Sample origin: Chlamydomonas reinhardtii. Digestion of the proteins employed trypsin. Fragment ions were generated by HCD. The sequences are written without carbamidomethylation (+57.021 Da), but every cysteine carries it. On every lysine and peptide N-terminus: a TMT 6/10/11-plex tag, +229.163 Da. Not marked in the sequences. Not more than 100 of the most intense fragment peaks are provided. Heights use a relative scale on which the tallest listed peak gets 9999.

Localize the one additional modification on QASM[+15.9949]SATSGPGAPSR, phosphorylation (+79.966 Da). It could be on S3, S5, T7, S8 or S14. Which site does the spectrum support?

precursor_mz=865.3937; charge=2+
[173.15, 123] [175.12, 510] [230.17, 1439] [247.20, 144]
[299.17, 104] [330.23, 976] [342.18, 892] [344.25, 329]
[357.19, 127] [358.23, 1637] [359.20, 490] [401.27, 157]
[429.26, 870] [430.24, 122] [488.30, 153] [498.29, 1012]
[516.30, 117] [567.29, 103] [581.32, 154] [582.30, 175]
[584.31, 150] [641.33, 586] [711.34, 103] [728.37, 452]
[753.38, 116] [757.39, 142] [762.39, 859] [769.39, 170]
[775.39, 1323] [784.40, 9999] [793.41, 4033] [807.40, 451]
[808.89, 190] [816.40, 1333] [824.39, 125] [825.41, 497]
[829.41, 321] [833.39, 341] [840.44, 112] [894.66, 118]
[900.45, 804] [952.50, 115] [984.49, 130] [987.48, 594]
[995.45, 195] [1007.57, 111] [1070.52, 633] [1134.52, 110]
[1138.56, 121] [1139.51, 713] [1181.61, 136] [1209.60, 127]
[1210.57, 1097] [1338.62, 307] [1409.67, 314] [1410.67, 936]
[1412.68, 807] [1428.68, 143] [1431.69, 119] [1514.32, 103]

S3 bears the modification, and the peptide is QAS[+79.9663]M[+15.9949]SATSGPGAPSR. A modification at S3 accounts for y11+ at 987.48 and y12+ at 1134.52, whereas one at S5 does not. Supporting ion data: y9+ at 829.41, y10+ at 900.45 and y11+ at 987.48. Fit: S3, not T7. The assignment to S3 agrees with y8+ at 728.37, y10+ at 900.45 and y11+ at 987.48, while the assignment to S8 does not.

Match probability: 95%
Interpreted peaks:
ion	m/z
y1+	175.12
intact tag	230.17
a1+	330.23
y3-NH3+	342.18
b1+	358.23
y3+	359.20
a2+	401.27
b2+	429.26
y4+	430.24
b3-H3PO4+	498.29
y6-NH3+	567.29
y6+	584.31
y7+	641.33
y8-NH3+	711.34
y8+	728.37
p-H3PO4++	816.40
y9+	829.41
p-CH4SO++	833.39
y10+	900.45
y11+	987.48
y12-CH4SO+	1070.52
y12+	1134.52